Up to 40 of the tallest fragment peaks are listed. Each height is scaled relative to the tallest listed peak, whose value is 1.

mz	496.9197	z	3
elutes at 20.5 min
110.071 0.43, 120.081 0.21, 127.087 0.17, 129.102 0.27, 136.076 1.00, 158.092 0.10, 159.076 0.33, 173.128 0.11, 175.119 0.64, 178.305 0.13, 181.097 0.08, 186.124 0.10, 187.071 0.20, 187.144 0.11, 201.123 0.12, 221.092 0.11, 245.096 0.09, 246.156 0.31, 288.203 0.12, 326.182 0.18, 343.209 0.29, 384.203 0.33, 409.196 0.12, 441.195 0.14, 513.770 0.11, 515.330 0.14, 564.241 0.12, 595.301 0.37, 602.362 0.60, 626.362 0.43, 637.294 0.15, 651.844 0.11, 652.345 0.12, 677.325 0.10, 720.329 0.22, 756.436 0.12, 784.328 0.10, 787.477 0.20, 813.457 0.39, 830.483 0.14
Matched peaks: 175.119 y1, 246.156 y2, 343.209 y3, 626.362 y6, 513.770 y9^2, 595.301 y10^2, 651.844 y11^2, 187.071 b2, 158.092 y1-NH3, 326.182 y3-NH3, 159.076 a2, 564.241 internal YERD, 136.076 Y immonium, 652.345 y11^2+i
Putative peptide: DALYERDPSVPAR
Certainty: high, 99%
Molecular formula: C64H101N19O22; Calculated mass: 1487.7369 Da; Error: +0.3 ppm; Explained intensity: 47%; Bond coverage: 7 of 12; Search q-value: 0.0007; Source protein: Cleavage and polyadenylation specificity factor subunit 5 (O3P69_003389, A0AAW0UGI0); Position in protein: 66-78; Order taken from the database: D1-A2, E5-D7, P8-V10

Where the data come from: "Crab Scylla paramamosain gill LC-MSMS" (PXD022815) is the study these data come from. The sample comes from Scylla paramamosain. Proteolytic enzyme: trypsin. The instrument was Orbitrap Fusion Lumos, and the fragmentation method was HCD.